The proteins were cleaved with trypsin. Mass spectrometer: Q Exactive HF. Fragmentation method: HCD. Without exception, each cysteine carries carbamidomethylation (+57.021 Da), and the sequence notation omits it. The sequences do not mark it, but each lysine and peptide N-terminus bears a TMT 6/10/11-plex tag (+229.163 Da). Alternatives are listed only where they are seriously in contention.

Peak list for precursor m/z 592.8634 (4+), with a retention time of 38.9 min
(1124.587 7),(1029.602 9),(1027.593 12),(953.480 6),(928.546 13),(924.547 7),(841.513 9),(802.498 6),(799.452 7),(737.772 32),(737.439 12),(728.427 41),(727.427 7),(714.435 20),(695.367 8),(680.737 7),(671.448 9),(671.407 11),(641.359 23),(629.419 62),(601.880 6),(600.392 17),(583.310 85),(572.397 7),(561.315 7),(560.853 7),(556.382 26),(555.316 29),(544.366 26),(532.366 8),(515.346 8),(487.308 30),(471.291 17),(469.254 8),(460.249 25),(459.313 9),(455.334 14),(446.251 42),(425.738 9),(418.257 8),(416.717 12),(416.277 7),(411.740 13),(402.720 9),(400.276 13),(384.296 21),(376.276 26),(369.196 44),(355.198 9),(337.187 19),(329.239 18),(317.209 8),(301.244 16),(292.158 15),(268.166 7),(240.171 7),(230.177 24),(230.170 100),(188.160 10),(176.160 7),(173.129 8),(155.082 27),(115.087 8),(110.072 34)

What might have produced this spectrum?
VASIQGRPQDTKPGVK
Confidence in the match: firm

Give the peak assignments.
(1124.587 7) ?,(1029.602 9) ?,(1027.593 12) ?,(953.480 6) ?,(928.546 13) ?,(924.547 7) b7-NH3,(841.513 9) ?,(802.498 6) ?,(799.452 7) internal-PQDTK,(737.772 32) ?,(737.439 12) ?,(728.427 41) ?,(727.427 7) ?,(714.435 20) y9^2+,(695.367 8) ?,(680.737 7) y15^3+,(671.448 9) ?,(671.407 11) ?,(641.359 23) b10^2+,(629.419 62) y4,(601.880 6) y7^2+,(600.392 17) b4,(583.310 85) ?,(572.397 7) a4,(561.315 7) ?,(560.853 7) ?,(556.382 26) ?,(555.316 29) ?,(544.366 26) y6^2+,(532.366 8) y3,(515.346 8) ?,(487.308 30) b3,(471.291 17) b7^2+,(469.254 8) ?,(460.249 25) ?,(459.313 9) a3,(455.334 14) ?,(446.251 42) ?,(425.738 9) ?,(418.257 8) ?,(416.717 12) ?,(416.277 7) ?,(411.740 13) ?,(402.720 9) ?,(400.276 13) b2,(384.296 21) ?,(376.276 26) y1,(369.196 44) ?,(355.198 9) ?,(337.187 19) ?,(329.239 18) b1,(317.209 8) ?,(301.244 16) a1,(292.158 15) ?,(268.166 7) ?,(240.171 7) ?,(230.177 24) ?,(230.170 100) cleaved tag,(188.160 10) ?,(176.160 7) ?,(173.129 8) ?,(155.082 27) ?,(115.087 8) ?,(110.072 34) ?